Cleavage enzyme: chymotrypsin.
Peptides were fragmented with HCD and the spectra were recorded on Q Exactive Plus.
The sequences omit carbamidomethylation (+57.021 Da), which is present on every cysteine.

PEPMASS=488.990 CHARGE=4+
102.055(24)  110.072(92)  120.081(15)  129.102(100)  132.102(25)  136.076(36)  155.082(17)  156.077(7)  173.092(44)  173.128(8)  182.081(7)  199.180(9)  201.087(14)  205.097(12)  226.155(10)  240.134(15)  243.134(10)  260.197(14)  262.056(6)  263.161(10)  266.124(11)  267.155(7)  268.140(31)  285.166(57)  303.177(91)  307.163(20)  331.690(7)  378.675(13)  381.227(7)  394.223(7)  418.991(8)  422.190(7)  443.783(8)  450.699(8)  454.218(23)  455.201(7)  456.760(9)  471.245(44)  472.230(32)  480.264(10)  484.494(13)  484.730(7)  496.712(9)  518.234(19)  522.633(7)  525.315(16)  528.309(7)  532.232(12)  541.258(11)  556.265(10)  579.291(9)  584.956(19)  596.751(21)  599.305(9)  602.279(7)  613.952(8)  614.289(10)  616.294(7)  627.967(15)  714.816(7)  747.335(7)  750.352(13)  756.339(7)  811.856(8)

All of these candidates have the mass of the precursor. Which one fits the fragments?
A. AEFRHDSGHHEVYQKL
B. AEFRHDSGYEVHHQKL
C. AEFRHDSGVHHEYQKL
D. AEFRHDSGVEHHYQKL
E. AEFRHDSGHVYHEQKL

Best fit: B

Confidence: almost certain, 99%
Peak assignments: imm E (102.055) | imm H (110.072) | imm F (120.081) | y(1) (132.102) | imm Y (136.076) | a(2) (173.092) | b(2) (201.087) | y(2) (260.197) | y(4)++ (263.161) | y(5)++ (331.690) | b(6)++ (378.675) | y(6)++ (381.227) | b(7)++ (422.190) | b(8)++ (450.699) | prec-NH3++++ (484.730) | y(4) (525.315) | b(9)++ (532.232) | internal-FRHD (556.265) | y(14)+++ (584.956) | b(10)++ (596.751) | y(10)++ (599.305) | y(15)+++ (627.967) | b(12)++ (714.816) | b(6) (756.339)